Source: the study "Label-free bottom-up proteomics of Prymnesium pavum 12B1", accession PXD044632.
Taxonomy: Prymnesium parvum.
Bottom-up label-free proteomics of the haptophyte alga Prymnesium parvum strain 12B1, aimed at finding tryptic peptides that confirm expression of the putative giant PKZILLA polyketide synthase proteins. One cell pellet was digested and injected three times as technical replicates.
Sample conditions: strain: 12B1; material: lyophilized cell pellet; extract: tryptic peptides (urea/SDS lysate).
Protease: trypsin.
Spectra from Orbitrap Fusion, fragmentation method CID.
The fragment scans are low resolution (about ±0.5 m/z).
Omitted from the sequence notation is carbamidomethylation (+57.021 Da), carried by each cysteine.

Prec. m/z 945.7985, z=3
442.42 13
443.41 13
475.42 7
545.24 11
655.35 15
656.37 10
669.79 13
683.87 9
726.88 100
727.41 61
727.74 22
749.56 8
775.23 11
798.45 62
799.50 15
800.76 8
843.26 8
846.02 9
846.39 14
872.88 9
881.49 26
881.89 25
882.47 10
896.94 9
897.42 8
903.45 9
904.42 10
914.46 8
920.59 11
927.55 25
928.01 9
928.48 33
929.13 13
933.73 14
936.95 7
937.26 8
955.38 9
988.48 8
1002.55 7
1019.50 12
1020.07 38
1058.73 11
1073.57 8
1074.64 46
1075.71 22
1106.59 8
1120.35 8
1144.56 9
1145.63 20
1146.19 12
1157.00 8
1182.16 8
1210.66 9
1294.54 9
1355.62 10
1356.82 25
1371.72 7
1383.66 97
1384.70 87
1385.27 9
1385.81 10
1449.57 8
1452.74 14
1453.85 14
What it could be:
- GLM[+15.9949]LQSHEEDNLPPLAFEPGVAGAAQK (strong)
Modifications: oxidation on M3; Chemical formula: C124H195N33O41S; Theoretical neutral mass: 2834.3909 Da; Intensity explained: 50%; Protein: Mitochondrial import inner membrane translocase subunit Tim21 (AB1Y20_023676, A0AB34JEI2); Position in protein: 73-99; Protein's organism: Prymnesium parvum
Assigned peaks:
545.24	y6
726.88	y15++
798.45	y9
799.50	y9 isotope
846.39	b15++
881.49	b16++
927.55	y10
1019.50	b18++
1074.64	y11
1075.71	y11 isotope
1145.63	y12
1146.19	b21++
1355.62	a12 or y14
1383.66	b12
1384.70	b12 isotope
1452.74	y15
1453.85	y15 isotope